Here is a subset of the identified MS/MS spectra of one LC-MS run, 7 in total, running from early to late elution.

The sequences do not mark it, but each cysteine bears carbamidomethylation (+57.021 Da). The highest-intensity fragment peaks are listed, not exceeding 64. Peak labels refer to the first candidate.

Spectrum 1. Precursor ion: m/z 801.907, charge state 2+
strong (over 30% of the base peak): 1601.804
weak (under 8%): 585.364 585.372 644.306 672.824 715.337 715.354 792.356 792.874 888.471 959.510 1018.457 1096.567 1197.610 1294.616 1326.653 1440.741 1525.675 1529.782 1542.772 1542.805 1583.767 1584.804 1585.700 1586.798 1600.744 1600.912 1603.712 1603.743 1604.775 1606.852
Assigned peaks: 1197.610 -> y11, 1326.653 -> y12, 959.510 -> y9, 644.306 -> b5, 888.471 -> y8, 715.337 -> b6, 1096.567 -> y10, 585.364 -> y5, 1018.457 -> b9
Matches:
- YLETHASSEPEVLK: fairly confident
Bonds covered: 6 of 13
Observed mass: 1601.799 Da

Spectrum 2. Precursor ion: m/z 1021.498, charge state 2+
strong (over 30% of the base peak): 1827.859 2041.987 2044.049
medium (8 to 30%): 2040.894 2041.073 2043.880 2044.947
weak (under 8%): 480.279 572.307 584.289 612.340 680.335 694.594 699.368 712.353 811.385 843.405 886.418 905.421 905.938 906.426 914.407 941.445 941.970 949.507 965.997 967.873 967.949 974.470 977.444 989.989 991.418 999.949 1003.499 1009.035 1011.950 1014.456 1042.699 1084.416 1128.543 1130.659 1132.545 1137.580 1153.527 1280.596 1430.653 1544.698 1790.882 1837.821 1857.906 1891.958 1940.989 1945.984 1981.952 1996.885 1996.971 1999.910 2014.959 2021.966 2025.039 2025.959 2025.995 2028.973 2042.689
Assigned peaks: 2041.987 -> parent, 1827.859 -> y16, 480.279 -> b5-18, 584.289 -> y4, 1544.698 -> y13, 612.340 -> b6, 699.368 -> b7, 886.418 -> y7, 905.938 -> y16-17^2, 1430.653 -> y12, 712.353 -> y5, 905.421 -> y16-18^2, 1128.543 -> y9
Matches:
- TLPSVNSNTELSSQYM[+15.9949]VR: fairly confident
Bonds covered: 8 of 17
Observed mass: 2040.981 Da

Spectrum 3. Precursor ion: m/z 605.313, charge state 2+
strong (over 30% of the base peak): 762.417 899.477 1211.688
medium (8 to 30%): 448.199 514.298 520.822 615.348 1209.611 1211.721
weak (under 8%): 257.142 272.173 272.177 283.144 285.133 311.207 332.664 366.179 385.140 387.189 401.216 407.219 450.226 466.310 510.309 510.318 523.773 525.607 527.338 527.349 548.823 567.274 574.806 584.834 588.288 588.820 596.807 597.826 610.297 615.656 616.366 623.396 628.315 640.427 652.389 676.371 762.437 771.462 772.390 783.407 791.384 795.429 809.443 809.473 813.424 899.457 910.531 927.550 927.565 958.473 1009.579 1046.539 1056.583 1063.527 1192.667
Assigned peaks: 762.417 -> y6, 899.477 -> y7, 615.348 -> y5, 448.199 -> b3, 1209.611 -> parent, 514.298 -> y4, 272.173 -> y2, 523.773 -> y8^2, 1046.539 -> y8, 283.144 -> a2, 401.216 -> y3, 791.384 -> b6-18
Matches:
- YFHFTIEPR: confident
Bonds covered: 7 of 8
Observed mass: 1208.611 Da

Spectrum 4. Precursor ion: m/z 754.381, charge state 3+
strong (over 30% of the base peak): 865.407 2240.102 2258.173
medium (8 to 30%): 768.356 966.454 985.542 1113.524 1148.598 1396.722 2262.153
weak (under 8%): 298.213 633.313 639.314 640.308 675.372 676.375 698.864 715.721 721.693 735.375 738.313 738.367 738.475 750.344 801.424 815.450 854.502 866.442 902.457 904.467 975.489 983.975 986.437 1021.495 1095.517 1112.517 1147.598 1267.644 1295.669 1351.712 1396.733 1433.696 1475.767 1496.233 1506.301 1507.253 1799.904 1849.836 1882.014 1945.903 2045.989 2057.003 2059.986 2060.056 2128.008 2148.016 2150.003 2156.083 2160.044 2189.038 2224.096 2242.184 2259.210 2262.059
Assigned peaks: 865.407 -> y8, 966.454 -> y9, 1148.598 -> b10, 985.542 -> b9, 1113.524 -> y10, 1396.722 -> b12, 768.356 -> y7, 1295.669 -> b11, 1095.517 -> y10-18, 854.502 -> b8, 698.864 -> b12^2, 639.314 -> y6, 1475.767 -> b13-18, 2148.016 -> y19, 298.213 -> b3, 1945.903 -> y17-18, 2059.986 -> y18-17, 750.344 -> y7-18
Matches:
- IALIKAEDMYFTPEQYGGSK: fairly confident
Bonds covered: 9 of 19
Observed mass: 2260.121 Da

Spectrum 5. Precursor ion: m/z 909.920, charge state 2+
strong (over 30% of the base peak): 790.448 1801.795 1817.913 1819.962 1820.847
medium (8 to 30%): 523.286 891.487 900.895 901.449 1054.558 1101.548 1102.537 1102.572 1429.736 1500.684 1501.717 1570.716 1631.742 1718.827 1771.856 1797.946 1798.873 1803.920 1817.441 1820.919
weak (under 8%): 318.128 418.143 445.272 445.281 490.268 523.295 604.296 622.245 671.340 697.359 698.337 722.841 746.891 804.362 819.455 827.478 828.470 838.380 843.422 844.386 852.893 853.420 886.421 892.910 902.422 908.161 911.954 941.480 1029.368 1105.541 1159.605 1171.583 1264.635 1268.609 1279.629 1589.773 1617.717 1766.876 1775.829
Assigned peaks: 790.448 -> y7, 891.487 -> y8, 900.895 -> parent-18^2, 1501.717 -> y14, 1054.558 -> y9, 523.286 -> y4, 1029.368 -> b9, 318.128 -> b2, 722.841 -> y13^2
Matches:
- WMGGSMDYTPGIFQTK: fairly confident
Bonds covered: 6 of 15
Observed mass: 1817.825 Da

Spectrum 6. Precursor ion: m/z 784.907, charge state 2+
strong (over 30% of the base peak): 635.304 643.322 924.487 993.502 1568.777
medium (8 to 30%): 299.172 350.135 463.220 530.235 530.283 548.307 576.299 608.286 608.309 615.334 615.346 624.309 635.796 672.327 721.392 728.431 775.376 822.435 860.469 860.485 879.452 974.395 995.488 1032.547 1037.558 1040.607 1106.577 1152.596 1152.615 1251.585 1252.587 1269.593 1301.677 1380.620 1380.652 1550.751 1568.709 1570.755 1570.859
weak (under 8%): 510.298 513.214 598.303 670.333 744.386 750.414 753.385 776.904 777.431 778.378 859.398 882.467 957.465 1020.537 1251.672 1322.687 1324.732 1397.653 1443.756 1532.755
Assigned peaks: 993.502 -> y10, 879.452 -> y9, 463.220 -> b4, 350.135 -> b3, 1106.577 -> y11, 822.435 -> y8, 721.392 -> y7, 576.299 -> b5, 548.307 -> a5, 608.309 -> y6, 672.327 -> b6-18
Matches:
- GYELINGTLGEAFGK: confident
Bonds covered: 7 of 14
Observed mass: 1567.799 Da

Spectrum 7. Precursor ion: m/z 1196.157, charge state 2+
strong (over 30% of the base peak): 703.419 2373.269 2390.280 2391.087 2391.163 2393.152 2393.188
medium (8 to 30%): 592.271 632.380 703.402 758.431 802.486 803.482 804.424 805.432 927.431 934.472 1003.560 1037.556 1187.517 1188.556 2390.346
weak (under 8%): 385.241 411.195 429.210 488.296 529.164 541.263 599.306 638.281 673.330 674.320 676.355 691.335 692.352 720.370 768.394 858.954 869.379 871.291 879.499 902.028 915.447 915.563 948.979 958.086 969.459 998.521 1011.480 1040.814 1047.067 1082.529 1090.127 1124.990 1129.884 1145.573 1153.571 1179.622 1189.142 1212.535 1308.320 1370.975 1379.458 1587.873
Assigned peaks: 703.419 -> y7, 592.271 -> b5, 632.380 -> y6, 802.486 -> y8, 805.432 -> b7 13C, 804.424 -> b7, 1037.556 -> y19-17^2, 429.210 -> b4, 691.335 -> b6, 1587.873 -> y15, 915.563 -> y9, 673.330 -> b6-18, 411.195 -> b4-18, 915.447 -> b8-18, 674.320 -> b6-17
Matches:
- NVSQYVLENTNTIIVAPGFIAK: fairly confident
Bonds covered: 8 of 21
Observed mass: 2390.299 Da

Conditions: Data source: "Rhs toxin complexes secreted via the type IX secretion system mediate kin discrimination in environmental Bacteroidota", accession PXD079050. The specimen is from Chryseobacterium nematophagum. Sample conditions: material: culture supernatant (secreted proteins); time: overnight culture; extract: TCA precipitation. The digestion used trypsin. Measurements were performed with timsTOF HT as the instrument.